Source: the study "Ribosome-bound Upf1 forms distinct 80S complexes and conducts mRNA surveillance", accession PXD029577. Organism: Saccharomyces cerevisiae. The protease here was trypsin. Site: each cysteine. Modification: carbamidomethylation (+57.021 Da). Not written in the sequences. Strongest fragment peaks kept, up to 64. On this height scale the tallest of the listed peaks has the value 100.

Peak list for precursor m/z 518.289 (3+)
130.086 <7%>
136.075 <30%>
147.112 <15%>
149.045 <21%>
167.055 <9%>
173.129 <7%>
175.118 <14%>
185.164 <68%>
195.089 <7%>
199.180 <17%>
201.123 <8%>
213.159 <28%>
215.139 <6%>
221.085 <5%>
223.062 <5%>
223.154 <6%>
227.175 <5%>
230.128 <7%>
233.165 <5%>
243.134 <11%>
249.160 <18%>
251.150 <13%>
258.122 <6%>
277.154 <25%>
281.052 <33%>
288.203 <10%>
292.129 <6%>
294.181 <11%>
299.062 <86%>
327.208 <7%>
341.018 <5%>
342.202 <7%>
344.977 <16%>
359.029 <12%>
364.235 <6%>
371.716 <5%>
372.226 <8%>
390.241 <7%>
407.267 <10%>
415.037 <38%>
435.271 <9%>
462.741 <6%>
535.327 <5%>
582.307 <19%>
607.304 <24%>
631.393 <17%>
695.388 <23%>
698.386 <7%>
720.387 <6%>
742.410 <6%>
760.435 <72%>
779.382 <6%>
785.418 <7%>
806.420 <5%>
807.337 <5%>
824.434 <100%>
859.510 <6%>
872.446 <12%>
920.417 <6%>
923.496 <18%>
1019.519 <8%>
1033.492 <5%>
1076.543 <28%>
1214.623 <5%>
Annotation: 147.112: y1, 294.181: y2, 407.267: y3, 535.327: y4, 698.386: y5, 785.418: y6, 872.446: y7, 1019.519: y8, 1076.543: y9, 607.304: y10++, 720.387: y12++, 227.175: b2, 130.086: y1-NH3, 277.154: y2-NH3, 390.241: y3-NH3, 199.180: a2, 292.129: internal GFS, 364.235: internal LLH, 136.075: imm(Y)
ID: ILLHGFSSYQLFK - almost certain
Modifications: none
Intensity explained: 23%
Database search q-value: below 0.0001
Protein match: U3 small nucleolar RNA-associated protein 22 (UTP22, P53254)
Taxon: Saccharomyces cerevisiae
Precursor neutral mass: 1551.845 Da